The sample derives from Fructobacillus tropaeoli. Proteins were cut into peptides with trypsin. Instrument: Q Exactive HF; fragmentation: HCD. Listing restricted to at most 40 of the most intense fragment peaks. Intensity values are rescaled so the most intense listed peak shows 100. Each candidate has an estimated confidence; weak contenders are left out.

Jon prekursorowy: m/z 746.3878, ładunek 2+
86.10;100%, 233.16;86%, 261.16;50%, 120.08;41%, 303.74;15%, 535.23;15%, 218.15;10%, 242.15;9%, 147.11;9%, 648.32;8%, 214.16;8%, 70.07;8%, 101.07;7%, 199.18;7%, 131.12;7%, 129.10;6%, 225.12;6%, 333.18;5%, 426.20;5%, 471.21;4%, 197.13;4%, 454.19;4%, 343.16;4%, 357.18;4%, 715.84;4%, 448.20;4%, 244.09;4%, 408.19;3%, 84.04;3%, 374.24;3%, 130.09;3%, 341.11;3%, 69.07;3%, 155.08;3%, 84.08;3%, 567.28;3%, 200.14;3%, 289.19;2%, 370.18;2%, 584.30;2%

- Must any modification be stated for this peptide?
  No, none.

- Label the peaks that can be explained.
  84.04: immonium Q-NH3; 84.08: immonium K-NH3; 86.10: immonium L/I; 101.07: immonium Q; 120.08: immonium F; 129.10: y1-H2O; 130.09: y1-NH3; 147.11: y1; 200.14: y2-H2O; 214.16: internal-IQ-CO; 218.15: y2; 233.16: a2; 242.15: internal-IQ; 244.09: internal-QD; 261.16: b2; 333.18: y3; 343.16: internal-DNL; 357.18: internal-IQD; 374.24: b3; 448.20: y4; 535.23: y5; 648.32: y6

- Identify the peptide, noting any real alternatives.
    FIIQDNLLSDDAK, 99%